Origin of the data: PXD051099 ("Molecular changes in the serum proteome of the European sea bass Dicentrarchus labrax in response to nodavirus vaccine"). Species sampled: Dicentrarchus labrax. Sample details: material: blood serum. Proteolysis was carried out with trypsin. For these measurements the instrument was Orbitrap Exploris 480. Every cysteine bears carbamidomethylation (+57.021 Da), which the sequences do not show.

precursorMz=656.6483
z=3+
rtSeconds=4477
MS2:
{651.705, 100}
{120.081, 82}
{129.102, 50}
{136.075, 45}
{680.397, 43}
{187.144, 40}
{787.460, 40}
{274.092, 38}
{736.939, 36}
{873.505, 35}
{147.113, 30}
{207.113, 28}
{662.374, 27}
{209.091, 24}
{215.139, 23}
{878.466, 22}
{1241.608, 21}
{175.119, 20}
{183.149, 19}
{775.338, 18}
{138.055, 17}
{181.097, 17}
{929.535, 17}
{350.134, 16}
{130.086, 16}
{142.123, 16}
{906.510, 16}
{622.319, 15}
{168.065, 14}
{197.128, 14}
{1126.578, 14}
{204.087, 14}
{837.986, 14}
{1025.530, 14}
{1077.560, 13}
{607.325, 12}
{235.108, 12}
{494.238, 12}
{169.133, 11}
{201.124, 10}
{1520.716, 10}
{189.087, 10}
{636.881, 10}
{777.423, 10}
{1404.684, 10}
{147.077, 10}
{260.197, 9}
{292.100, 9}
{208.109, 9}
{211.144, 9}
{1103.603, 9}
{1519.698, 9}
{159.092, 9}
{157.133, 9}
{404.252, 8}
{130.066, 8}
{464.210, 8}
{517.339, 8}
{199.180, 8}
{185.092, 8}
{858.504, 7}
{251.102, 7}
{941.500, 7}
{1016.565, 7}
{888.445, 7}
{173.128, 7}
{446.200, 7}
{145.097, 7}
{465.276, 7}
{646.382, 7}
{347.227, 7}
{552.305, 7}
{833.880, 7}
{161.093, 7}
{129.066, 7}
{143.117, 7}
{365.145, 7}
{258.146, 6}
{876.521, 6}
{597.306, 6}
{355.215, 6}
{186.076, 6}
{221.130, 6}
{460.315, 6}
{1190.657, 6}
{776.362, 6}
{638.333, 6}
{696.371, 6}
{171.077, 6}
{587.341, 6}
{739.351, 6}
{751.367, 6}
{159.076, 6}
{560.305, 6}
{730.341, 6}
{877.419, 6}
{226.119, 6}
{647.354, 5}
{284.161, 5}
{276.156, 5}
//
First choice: ITSFDYDTFTMELKEK
Assignment confidence: very strong, 99%
Mods: none
Calculated monoisotopic mass: 1966.9234 Da
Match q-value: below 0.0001
Protein: Vitellogenin domain-containing protein (pum2, A0A8C4GTF6)
Location: 2175-2190
Protein's organism: Dicentrarchus labrax
Neutral mass: 1966.923 Da
Fragment ions: 147.113 = y1, 276.156 = y2, 404.252 = y3, 517.339 = y4, 646.382 = y5, 777.423 = y6, 878.466 = y7, 1025.530 = y8, 1126.578 = y9, 1241.608 = y10, 1404.684 = y11, 1519.698 = y12, 833.880 = y13++, 877.419 = y14++, 215.139 = b2, 129.102 = y1-H2O, 130.086 = y1-NH3, 258.146 = y2-H2O, 130.066 = y2-NH3++, 197.128 = b2-H2O, 284.161 = b3-H2O, 187.144 = a2, 350.134 = int(SFD), 120.081 = imm(F), 136.075 = imm(Y)